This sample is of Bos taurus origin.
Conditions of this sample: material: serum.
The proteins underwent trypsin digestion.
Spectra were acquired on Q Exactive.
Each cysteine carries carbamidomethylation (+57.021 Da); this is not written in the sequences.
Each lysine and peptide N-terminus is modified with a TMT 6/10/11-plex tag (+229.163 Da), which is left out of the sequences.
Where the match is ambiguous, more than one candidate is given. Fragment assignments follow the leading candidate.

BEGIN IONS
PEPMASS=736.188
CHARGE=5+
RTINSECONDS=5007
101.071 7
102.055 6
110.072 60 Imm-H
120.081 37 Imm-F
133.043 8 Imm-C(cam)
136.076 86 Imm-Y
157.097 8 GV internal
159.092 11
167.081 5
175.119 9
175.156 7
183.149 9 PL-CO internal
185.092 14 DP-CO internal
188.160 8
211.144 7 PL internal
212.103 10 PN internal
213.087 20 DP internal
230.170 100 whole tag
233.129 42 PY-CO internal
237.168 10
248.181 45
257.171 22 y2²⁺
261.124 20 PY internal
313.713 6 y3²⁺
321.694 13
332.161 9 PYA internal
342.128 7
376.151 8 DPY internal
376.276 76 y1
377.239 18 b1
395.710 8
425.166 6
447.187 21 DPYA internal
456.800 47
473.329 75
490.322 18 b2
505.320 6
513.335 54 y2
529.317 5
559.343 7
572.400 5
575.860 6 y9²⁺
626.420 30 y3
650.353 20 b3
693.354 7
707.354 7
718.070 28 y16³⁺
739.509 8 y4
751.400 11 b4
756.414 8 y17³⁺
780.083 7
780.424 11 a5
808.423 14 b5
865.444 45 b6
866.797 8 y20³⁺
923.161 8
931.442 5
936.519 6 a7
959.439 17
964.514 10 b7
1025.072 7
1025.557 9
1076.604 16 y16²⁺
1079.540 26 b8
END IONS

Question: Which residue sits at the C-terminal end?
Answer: Lysine (K).

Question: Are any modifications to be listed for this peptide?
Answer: None.

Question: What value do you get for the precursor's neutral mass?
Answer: The m/z less the proton mass (1.00728), all multiplied by 5, is 3675.904 Da.

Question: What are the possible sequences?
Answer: FLCTGGVDPYADPNTCKGDSGGPLIIHK
Reliability: very strong, 99%